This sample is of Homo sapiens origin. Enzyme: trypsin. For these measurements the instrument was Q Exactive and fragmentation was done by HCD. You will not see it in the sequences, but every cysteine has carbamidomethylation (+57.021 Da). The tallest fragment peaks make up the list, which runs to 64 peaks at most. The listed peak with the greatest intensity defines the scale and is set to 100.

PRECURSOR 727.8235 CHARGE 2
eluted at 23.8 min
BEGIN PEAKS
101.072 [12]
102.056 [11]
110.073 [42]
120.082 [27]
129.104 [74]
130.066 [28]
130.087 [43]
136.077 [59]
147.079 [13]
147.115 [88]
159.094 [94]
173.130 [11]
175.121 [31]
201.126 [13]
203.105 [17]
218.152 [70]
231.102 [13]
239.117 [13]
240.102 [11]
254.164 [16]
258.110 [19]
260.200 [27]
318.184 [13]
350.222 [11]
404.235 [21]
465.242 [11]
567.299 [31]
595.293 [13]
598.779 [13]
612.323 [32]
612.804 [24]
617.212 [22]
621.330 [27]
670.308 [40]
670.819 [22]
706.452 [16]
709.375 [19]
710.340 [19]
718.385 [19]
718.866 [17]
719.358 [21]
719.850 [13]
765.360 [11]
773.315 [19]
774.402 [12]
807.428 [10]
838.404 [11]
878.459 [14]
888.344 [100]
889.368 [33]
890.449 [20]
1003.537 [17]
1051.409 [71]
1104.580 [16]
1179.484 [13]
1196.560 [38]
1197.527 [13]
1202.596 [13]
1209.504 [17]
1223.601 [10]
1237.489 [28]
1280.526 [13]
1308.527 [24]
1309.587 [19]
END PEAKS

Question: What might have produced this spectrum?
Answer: DDRDDGVDYWAK, 99%

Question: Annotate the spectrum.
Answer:
147.115: y1
218.152: y2
404.235: y3
567.299: y4
670.308: y11^2
773.315: b7
888.344: b8
1051.409: b9
1237.489: b10
1308.527: b11
129.104: y1-H2O
130.087: y1-NH3
201.126: y2-NH3
1280.526: a11
136.077: imm. Y
159.094: imm. W

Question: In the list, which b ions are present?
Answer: b7, b8, b9, b10 and b11.

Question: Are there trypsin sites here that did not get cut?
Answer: Yes, 1; the enzyme did not cut after R3.

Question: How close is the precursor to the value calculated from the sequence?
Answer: Theoretical m/z = 727.8128, thus error = +14.7 ppm.

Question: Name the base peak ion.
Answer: m/z 888.344 is identified as b8, representing the first 8 residues (DDRDDGVD), charge 1+.